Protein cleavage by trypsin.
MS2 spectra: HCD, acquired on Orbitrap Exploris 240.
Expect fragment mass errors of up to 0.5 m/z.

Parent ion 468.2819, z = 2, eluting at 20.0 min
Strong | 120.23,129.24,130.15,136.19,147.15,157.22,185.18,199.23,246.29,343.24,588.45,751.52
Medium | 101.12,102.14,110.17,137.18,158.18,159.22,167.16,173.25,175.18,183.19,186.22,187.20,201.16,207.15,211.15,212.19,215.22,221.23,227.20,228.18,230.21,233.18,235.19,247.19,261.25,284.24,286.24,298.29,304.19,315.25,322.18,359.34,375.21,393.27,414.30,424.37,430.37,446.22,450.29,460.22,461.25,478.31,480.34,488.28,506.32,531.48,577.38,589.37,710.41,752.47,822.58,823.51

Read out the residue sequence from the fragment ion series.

The 2+ precursor at m/z 468.2819 corresponds to a neutral mass of 934.549 Da.

Start at 19.018 (water plus a proton) and follow the y series from the C-terminus:
y1 147.15: +128.13 = K/Q
y2 246.29: +99.14 = V
y3 359.34: +113.05 = L/I
y4 430.37: +71.03 = A
y5 531.48: +101.11 = T
y6 588.45: +56.97 = G
y7 751.52: +163.07 = Y
y8 822.58: +71.06 = A
Last y ion to MH+: 112.98 = L/I

b-ion series, N-terminus onward, starting at 1.007 (a proton):
b2 185.18: +184.17 = possibly A + L/I, or P + S
b? 506.32: +321.14 = a gap, not read here
b? 577.38: +71.06 = A
Spacing between the final b ion and MH+ minus water: 340.17 = a gap, not read here

The matched peptide reads LAYGTALVK and has a calculated mass of 934.549 Da. Caveat: nothing in these steps tells L from I or K from Q.

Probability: 0.99
Peak annotations: 129.24 is y_1-H2O | 136.19 is imm. Y | 147.15 is y_1 | 157.22 is a_2 | 167.16 is b_2-H2O | 185.18 is b_2 | 246.29 is y_2 | 359.34 is y_3 | 430.37 is y_4 | 478.31 is a_5 | 488.28 is b_5-H2O | 506.32 is b_5 | 531.48 is y_5 | 577.38 is b_6 | 588.45 is y_6 | 589.37 is y_6+i | 751.52 is y_7 | 752.47 is y_7+i | 822.58 is y_8